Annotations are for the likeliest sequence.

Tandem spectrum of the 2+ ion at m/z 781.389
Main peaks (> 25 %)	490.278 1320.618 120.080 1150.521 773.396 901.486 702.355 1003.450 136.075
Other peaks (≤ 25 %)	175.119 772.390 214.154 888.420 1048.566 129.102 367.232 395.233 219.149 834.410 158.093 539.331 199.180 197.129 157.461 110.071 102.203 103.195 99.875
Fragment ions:
y4: 490.278
y12: 1320.618
imm. F: 120.080
y10: 1150.521
y7: 773.396
y6: 702.355
y9: 1003.450
y1: 175.119
precursor-H2O^2: 772.390
a2: 214.154
y8: 888.420
b4-NH3: 395.233
y1-NH3: 158.093
Top hit: QLGLFDDAPDPAFR
Probability: 99%
Modifications: none; Source protein: HECT-domain (Ubiquitin-transferase) domain-containing protein (TGME49_280660, S8GMU2); Position in protein: 8658-8671; Species: Toxoplasma gondii; Measured neutral mass: 1560.763 Da; Stretches of unproven order: Q1-L2, G3-L4, P9-D10, P11-F13

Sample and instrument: Species sampled: Toxoplasma gondii ME49. Recorded for this sample: strain: ME49; extract: in-gel tryptic digest. Protease for the digest: trypsin. Instrument | Orbitrap Eclipse.